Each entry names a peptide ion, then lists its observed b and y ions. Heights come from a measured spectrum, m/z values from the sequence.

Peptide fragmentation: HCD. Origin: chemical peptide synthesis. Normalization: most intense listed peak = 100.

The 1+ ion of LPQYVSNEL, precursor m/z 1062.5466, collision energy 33
211.1441; 20 "b2"
261.1445; 3 "y2"
339.2027; 63 "b3"
375.1874; 3 "y3"
462.2195; 3 "y4"
502.2660; 100 "b4"
561.2878; 3 "y5"
601.3344; 38 "b5"
688.3665; 12 "b6"
724.3512; 5 "y6"
802.4094; 8 "b7"
931.4520; 15 "b8"
949.4625; 12 "y8"

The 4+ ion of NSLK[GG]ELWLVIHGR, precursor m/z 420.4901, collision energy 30
175.1190; 8 "y1"
185.1033; 13 "y3++"
202.0822; 14 "b2"
232.1404; 19 "y2"
241.6453; 21 "y4++"
279.1557; 2 "b4++"
291.1795; 20 "y5++"
294.1766; 2 "y7+++"
315.1663; 11 "b3"
347.7216; 34 "y6++"
369.1993; 64 "y3"
440.7612; 31 "y7++"
455.5981; 3 "y10+++"
482.2834; 99 "y4"
493.2928; 2 "y11+++"
497.3033; 9 "y8++"
557.3042; 3 "b4"
561.8246; 5 "y9++"
581.3518; 100 "y5"
682.8935; 4 "y10++"
686.3468; 5 "b5"
694.4359; 49 "y6"
880.5152; 9 "y7"
993.5992; 3 "y8"

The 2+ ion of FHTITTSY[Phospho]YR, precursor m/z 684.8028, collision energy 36
175.1190; 19 "y1"
285.1346; 100 "b2"
386.1823; 18 "b3"
581.2119; 2 "y3"
611.2686; 2 "y9++"
668.2440; 6 "y4"
769.2916; 12 "y5"
870.3394; 30 "y6"
983.4234; 31 "y7"
1084.4711; 57 "y8"

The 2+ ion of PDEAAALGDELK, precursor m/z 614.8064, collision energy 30
147.1128; 19 "y1"
213.0870; 100 "b2"
260.1969; 20 "y2"
342.1296; 90 "b3"
389.2395; 13 "y3"
413.1667; 65 "b4"
484.2038; 38 "b5"
555.2409; 36 "b6"
561.2878; 69 "y5"
668.3250; 26 "b7"
674.3719; 65 "y6"
745.4091; 92 "y7"
816.4462; 92 "y8"
887.4833; 76 "y9"
1016.5259; 68 "y10"
1131.5529; 90 "y11"

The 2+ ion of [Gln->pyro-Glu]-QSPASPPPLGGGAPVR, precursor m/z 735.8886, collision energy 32
175.1190; 6 "y1"
296.1241; 15 "b3"
367.1612; 13 "b4"
371.2401; 8 "y3"
412.2429; 15 "y9++"
442.2773; 1 "y4"
454.1932; 10 "b5"
460.7693; 74 "y10++"
499.2987; 2 "y5"
509.2956; 100 "y11++"
552.8116; 2 "y12++"
556.3202; 6 "y6"
613.3416; 17 "y7"
726.4257; 4 "y8"
823.4785; 27 "y9"
920.5312; 39 "y10"
1017.5840; 74 "y11"
1104.6160; 4 "y12"

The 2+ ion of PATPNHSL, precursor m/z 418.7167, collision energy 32
110.0706; 72 "immonium H"
132.1019; 8 "y1"
169.0972; 100 "b2"
219.1339; 16 "y2"
270.1448; 34 "b3"
284.1479; 7 "y5++"
309.6534; 16 "b6++"
353.1694; 9 "b7++"
356.1928; 50 "y3"
470.2358; 14 "y4"
481.2405; 22 "b5"
567.2885; 60 "y5"
618.2994; 3 "b6"
668.3362; 30 "y6"
705.3315; 3 "b7"
739.3734; 16 "y7"

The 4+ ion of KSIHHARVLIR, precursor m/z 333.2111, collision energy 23
175.1190; 3 "y1"
288.2030; 3 "y2"
288.8557; 60 "y7+++"
334.5420; 32 "y8+++"
364.2505; 27 "y6++"
372.2367; 10 "y9+++"
401.2474; 100 "y10+++"
432.7800; 48 "y7++"
466.2773; 4 "b4"
500.3555; 1 "y4"
501.3094; 33 "y8++"

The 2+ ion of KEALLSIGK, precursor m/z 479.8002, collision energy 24
147.1128; 11 "y1"
204.1343; 30 "y2"
258.1448; 8 "b2"
317.2183; 8 "y3"
329.1819; 5 "b3"
404.2504; 19 "y4"
442.2660; 5 "b4"
517.3344; 16 "y5"
555.3501; 11 "b5"
630.4185; 11 "y6"
642.3821; 5 "b6"
701.4556; 65 "y7"
755.4662; 14 "b7"
812.4876; 11 "b8"
830.4982; 100 "y8"

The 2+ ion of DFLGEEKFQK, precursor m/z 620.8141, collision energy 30
147.1128; 12 "y1"
263.1026; 53 "b2"
275.1714; 2 "y2"
376.1867; 7 "b3"
433.2243; 15 "y7++"
489.7664; 48 "y8++"
550.3348; 9 "y4"
563.3006; 13 "y9++"
679.3774; 14 "y5"
808.4199; 11 "y6"
865.4414; 100 "y7"
978.5255; 39 "y8"

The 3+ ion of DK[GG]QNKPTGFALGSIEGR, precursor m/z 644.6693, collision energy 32
175.1190; 3 "y1"
232.1404; 11 "y2"
358.1721; 6 "b2"
361.1830; 6 "y3"
366.2060; 1 "y7++"
474.2671; 6 "y4"
486.2307; 6 "b3"
561.2991; 18 "y5"
565.7831; 2 "b9++"
601.3016; 7 "b10++"
602.8196; 3 "y12++"
618.3206; 100 "y6"
657.8437; 2 "b11++"
666.8671; 4 "y13++"
723.8886; 2 "y14++"
728.3686; 5 "b5"
731.4046; 46 "y7"
787.9179; 2 "y15++"
802.4418; 29 "y8"
926.4690; 2 "b7"
949.5101; 6 "y9"
983.4905; 4 "b8"
1006.5316; 10 "y10"
1107.5793; 4 "y11"
1130.5588; 2 "b9"
1201.5961; 5 "b10"
1204.6321; 12 "y12"

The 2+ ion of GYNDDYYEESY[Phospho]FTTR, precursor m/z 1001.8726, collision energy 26
175.1190; 6 "y1"
221.0921; 14 "b2"
276.1666; 4 "y2"
335.1350; 6 "b3"
377.2143; 7 "y3"
450.1619; 12 "b4"
524.2827; 20 "y4"
565.1889; 14 "b5"
728.2522; 25 "b6"
767.3124; 18 "y5"
854.3444; 44 "y6"
891.3156; 7 "b7"
983.3870; 34 "y7"
1112.4296; 76 "y8"
1275.4929; 100 "y9"
1438.5563; 32 "y10"
1553.5833; 13 "y11"

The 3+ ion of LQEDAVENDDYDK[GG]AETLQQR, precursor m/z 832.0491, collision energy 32
175.1190; 26 "y1"
242.1499; 75 "b2"
303.1775; 30 "y2"
371.1925; 17 "b3"
431.2361; 46 "y3"
544.3202; 27 "y4"
601.8098; 7 "y9++"
645.3679; 58 "y5"
774.4105; 80 "y6"
845.4476; 100 "y7"
855.3899; 13 "y13++"
919.9112; 17 "y14++"
969.4454; 13 "y15++"
1062.4774; 8 "y17++"
1087.5854; 34 "y8"
1126.9988; 10 "y18++"
1202.6124; 34 "y9"
1365.6757; 17 "y10"
1595.7296; 9 "y12"

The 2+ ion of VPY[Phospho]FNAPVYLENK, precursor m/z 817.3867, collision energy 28
147.1128; 4 "y1"
197.1284; 5 "b2"
261.1557; 18 "y2"
390.1983; 9 "y3"
440.1581; 10 "b3"
503.2824; 10 "y4"
587.2265; 5 "b4"
666.3457; 11 "y5"
701.2695; 8 "b5"
767.8525; 100 "y12++"
772.3066; 18 "b6"
862.4669; 25 "y7"
869.3593; 5 "b7"
933.5040; 10 "y8"
968.4277; 15 "b8"
1047.5470; 9 "y9"
1131.4911; 11 "b9"
1194.6154; 12 "y10"
1244.5752; 6 "b10"
1373.6177; 6 "b11"
1437.6450; 10 "y11"

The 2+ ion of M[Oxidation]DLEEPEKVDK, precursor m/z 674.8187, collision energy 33
147.1128; 30 "y1"
262.1397; 39 "y2"
263.0696; 100 "b2"
361.2082; 19 "y3"
376.1537; 71 "b3"
489.3031; 17 "y4"
505.1963; 19 "b4"
543.7875; 13 "y9++"
618.3457; 6 "y5"
634.2389; 10 "b5"
715.3985; 97 "y6"
844.4411; 40 "y7"
973.4836; 50 "y8"
1086.5677; 20 "y9"
1201.5947; 12 "y10"
1202.5245; 11 "b10"